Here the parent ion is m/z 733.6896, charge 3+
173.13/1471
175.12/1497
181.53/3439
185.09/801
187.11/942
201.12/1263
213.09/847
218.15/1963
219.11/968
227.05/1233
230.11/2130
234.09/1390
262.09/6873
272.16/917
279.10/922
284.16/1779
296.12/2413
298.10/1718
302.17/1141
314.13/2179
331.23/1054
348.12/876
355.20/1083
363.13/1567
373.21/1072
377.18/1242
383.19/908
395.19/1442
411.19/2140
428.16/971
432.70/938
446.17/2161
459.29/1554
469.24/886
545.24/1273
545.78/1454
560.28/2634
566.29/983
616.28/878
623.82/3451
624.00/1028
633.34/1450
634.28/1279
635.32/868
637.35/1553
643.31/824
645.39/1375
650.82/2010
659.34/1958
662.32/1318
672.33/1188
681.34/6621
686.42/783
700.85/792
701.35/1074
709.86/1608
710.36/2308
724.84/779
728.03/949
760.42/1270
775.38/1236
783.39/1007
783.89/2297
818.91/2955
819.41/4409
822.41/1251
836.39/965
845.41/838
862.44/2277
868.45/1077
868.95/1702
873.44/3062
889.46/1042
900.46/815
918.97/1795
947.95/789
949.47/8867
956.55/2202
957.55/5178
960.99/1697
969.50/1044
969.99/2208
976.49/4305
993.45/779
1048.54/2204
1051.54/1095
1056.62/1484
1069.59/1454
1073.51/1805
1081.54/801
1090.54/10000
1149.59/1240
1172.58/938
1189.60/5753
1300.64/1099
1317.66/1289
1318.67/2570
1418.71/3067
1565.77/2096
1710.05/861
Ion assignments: 201.12 y(2)-NH3; 218.15 y(2); 234.09 a(2); 262.09 b(2); 272.16 int TVA; 284.16 int TTV-H2O; 302.17 int TTV; 331.23 y(3); 363.13 b(3); 373.21 int TTVA; 377.18 int FTQ; 446.17 b(4)-H2O; 459.29 y(5); 545.24 b(5)-H2O; 545.78 y(10)++; 616.28 b(6)-H2O; 634.28 b(6); 645.39 y(6); 650.82 y(12)-NH3++; 700.85 y(13)-H2O++; 701.35 y(13)-NH3++; 709.86 y(13)++; 710.36 y(13)++ iso1; 760.42 y(7); 783.39 y(14)++; 818.91 y(15)++; 819.41 y(15)++ iso1; 868.45 y(16)++; 868.95 y(16)++ iso1; 889.46 y(8); 918.97 y(17)++; 969.50 y(18)++; 969.99 y(18)++ iso1; 976.49 y(9); 1073.51 y(10)-NH3; 1090.54 y(10); 1172.58 y(11)-NH3; 1189.60 y(11); 1300.64 y(12)-NH3; 1317.66 y(12); 1418.71 y(13); 1565.77 y(14)
Ranking:
- TC(+57.02)TTVAFTQVNSEDK(+58.01)GALAK, probability 75%
- something else, probability 25%
Measured neutral mass: 2198.047 Da

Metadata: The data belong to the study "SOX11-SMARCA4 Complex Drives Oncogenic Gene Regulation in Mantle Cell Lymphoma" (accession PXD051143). organism=Homo sapiens. Sample details: strain: JVM2; material: nuclear protein extract; genotype: BioID2-SOX11 fusion; treatment: doxycycline 0.1 ug/mL and biotin 50 uM; time: 24 h; extract: streptavidin pull-down of biotinylated proteins. Protease for the digest: trypsin. Peptides were fragmented with HCD and the spectra were recorded on Orbitrap Fusion Lumos.